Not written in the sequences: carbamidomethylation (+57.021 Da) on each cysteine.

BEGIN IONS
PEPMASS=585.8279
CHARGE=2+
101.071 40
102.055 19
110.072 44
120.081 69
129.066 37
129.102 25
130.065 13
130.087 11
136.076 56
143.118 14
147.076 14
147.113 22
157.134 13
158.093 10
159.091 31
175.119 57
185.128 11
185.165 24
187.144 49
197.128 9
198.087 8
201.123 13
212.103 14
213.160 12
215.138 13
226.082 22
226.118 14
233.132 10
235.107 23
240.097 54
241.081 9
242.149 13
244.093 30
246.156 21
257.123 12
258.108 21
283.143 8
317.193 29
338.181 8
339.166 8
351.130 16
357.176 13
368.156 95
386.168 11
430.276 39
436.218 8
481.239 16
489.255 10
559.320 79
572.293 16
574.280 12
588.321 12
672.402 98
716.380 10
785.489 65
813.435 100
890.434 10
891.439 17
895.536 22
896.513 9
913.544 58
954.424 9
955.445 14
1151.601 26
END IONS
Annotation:
mz,ion
175.12,y1
246.16,y2
317.19,y3
430.28,y4
559.32,y5
672.40,y6
785.49,y7
913.54,y8
258.11,b2
386.17,b3
158.09,y1-NH3
895.54,y8-H2O
896.51,y8-NH3
240.10,b2-H2O
241.08,b2-NH3
368.16,b3-H2O
481.24,b4-H2O
102.06,a1
157.13,internal IA-CO
185.13,internal IA
242.15,internal QL
257.12,internal QQ
101.07,imm. Q
Shortlist: {"EQQLLEIAAR": "very strong, 99%"}
Modifications: none
Chemical formula: C50H87N15O17
Precursor mass error: +0.7 ppm
Intensity explained: 48%
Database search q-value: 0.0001
Source protein: BOS complex subunit NOMO1 (nomo, X1WEJ6)
Location: 700-709
Organism: Danio rerio
Measured neutral mass: 1169.641 Da
Order not fixed by the main ion series: E1-Q2

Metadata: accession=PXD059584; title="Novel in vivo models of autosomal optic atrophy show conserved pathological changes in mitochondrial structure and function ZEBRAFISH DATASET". Organism(s): Danio rerio. The protein sample was treated with trypsin for digestion. Spectrometer: Q Exactive. Multiply charged fragments may be listed at their singly charged m/z, since the data were charge-deconvoluted.